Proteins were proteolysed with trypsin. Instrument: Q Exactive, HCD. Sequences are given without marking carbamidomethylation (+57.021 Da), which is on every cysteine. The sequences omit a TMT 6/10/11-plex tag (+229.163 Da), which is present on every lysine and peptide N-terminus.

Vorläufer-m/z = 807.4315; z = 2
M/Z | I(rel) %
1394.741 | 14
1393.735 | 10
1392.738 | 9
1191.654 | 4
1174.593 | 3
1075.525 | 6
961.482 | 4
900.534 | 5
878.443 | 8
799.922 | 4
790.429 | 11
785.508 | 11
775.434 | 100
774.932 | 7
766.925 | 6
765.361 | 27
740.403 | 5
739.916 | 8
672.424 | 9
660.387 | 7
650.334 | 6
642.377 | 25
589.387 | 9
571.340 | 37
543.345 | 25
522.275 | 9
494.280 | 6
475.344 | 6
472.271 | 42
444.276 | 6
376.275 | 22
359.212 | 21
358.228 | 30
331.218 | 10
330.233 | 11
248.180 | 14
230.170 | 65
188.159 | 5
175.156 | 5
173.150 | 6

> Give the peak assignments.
[(376.275, "y1"), (475.344, "y2"), (589.387, "y3"), (359.212, "b1"), (522.275, "b2"), (650.334, "b3"), (765.361, "b4"), (878.443, "b5"), (672.424, "y4-CH4SO"), (785.508, "y5-CH4SO"), (900.534, "y6-CH4SO"), (1191.654, "y8-CH4SO"), (961.482, "b6-CH4SO"), (1075.525, "b7-CH4SO"), (1174.593, "b8-CH4SO"), (331.218, "a1"), (494.280, "a2"), (775.434, "p-CH4SO++"), (230.170, "tag ion")]

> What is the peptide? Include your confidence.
{"EYQDLM[+15.9949]NVK": 0.99}

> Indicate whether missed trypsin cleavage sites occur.
No missed cleavages.

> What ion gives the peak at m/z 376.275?
m/z 376.275 is y1: the last residue (K), charge 1+.